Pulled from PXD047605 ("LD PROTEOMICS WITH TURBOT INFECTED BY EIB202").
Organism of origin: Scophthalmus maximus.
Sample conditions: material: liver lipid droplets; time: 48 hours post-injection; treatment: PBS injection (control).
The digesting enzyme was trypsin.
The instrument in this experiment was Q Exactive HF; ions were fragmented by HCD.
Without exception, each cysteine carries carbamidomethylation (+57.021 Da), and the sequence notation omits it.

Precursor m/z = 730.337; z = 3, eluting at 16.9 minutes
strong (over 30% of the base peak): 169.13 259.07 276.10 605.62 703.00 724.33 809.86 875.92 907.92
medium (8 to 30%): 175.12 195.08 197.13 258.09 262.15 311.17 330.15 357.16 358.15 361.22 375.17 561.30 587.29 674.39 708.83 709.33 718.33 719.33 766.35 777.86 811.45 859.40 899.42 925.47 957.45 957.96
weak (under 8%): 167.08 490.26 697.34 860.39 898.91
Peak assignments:
  175.12 y1
  262.15 y2
  361.22 y3
  490.26 y4
  561.30 y5
  674.39 y6
  811.45 y7
  587.29 y10²⁺
  708.83 y12²⁺
  766.35 y13²⁺
  809.86 y14²⁺
  859.40 y15²⁺
  907.92 y16²⁺
  605.62 y16³⁺
  957.45 y17²⁺
  276.10 b2
  375.17 b3
  777.86 y14-CH4SO²⁺
  875.92 y16-CH4SO²⁺
  898.91 y16-H2O²⁺
  899.42 y16-NH3²⁺
  258.09 b2-H2O
  259.07 b2-NH3
  311.17 b3-CH4SO
  357.16 b3-H2O
  358.15 b3-NH3
  724.33 precursor-H2O³⁺
  169.13 int. VP-CO
  197.13 int. VP
  957.96 y17²⁺ iso1
Candidate: QM(+15.99)VPVSDQDM(+15.99)NTHLAEVSR
How sure: 99%
Runners-up: none close
Share of listed intensity explained: 85%
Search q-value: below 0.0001
Order not shown by the fragments: Q1-M2, Q8-D9, M10-T12